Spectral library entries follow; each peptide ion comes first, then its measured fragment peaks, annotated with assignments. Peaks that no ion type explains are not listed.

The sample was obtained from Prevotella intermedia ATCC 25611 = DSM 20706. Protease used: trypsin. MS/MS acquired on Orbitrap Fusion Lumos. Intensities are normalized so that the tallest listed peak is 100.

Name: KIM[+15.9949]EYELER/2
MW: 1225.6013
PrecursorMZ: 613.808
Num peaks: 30
86.0959 9 Imm-L/I
101.1068 7 a(1)
136.0752 6 Imm-Y
158.0918 3 y(1)-17
175.1184 29 y(1)
214.1909 9 a(2)
224.1753 7 b(2)-18
225.1593 6 b(2)-17
242.1860 13 b(2)
304.1596 4 y(2)
325.2229 9 b(3)-64
372.1947 4 b(3)-17
389.2207 4 b(3)
417.2455 18 y(3)
454.2662 4 b(4)-64
517.7637 4 y(8)-64^2
546.2881 14 y(4)
549.7621 6 y(8)^2
581.8085 95 precursor-64^2
604.8036 11 precursor-18^2
605.2960 27 precursor-17^2
709.3511 32 y(5)
820.3840 8 y(6)-18
838.3943 47 y(6)
921.4309 100 y(7)-64
967.4131 4 y(7)-18
985.4292 79 y(7)
1034.5135 49 y(8)-64
1080.4982 4 y(8)-18
1098.5129 28 y(8)
Est. probability: 0.99